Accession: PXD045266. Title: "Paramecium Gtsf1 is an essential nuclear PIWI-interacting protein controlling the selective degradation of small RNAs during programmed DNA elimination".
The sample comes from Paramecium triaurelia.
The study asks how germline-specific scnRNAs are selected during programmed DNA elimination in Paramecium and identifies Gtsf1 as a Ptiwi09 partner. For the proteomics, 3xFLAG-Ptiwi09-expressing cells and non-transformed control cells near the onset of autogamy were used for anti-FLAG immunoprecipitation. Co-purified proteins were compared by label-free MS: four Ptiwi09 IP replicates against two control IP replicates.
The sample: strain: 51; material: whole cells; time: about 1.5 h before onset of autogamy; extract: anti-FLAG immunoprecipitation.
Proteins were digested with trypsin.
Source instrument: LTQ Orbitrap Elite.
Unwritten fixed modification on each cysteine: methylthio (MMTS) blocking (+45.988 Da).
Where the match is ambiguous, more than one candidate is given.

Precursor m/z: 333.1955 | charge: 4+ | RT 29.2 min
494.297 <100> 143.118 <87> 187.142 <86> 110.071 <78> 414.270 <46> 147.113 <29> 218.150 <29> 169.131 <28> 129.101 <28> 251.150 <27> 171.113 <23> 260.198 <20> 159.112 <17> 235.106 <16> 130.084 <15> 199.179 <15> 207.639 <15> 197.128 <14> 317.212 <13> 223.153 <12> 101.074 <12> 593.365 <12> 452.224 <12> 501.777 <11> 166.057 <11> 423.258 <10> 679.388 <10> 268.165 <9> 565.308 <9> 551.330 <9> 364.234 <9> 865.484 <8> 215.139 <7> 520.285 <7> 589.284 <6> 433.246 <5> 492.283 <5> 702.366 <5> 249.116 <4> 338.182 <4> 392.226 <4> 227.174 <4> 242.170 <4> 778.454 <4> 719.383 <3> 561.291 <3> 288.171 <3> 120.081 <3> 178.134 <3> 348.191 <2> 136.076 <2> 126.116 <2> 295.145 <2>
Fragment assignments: 147.11 [y1+ +K] | 159.11 [y3++ +AV] | 414.27 [y4+ +P] | 207.64 [y4++] | 551.33 [y5+ +H] | 679.39 [y6+ +Q] | 778.45 [y7+ +V] | 865.48 [y8+ +S] | 433.25 [y8++] | 501.78 [y9++ +H] | 215.14 [b2+ +TI] | 129.10 [y1-H2O+] | 130.08 [y1-NH3+] | 197.13 [b2-H2O+] | 187.14 [a2+] | 143.12 [AV-CO internal] | 171.11 [AV internal] | 199.18 [IL-CO internal] | 227.17 [IL internal] | 251.15 [LH internal] | 268.17 [PAV internal] | 338.18 [LHS internal] | 364.23 [ILH internal] | 452.22 [HSVQ internal] | 110.07 [immonium H]
Suggested sequence: TILHSVQHPAVK
Chance of being right: 0.99
Modifications: none
Monoisotopic mass: 1328.7565 Da
Backbone bonds with an ion: 9 of 11
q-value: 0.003
From protein: Uncharacterized protein (POCTA_138.1.T0030431, A0A8S1RZB4)
Protein positions: 865-876
Measured neutral mass: 1328.753 Da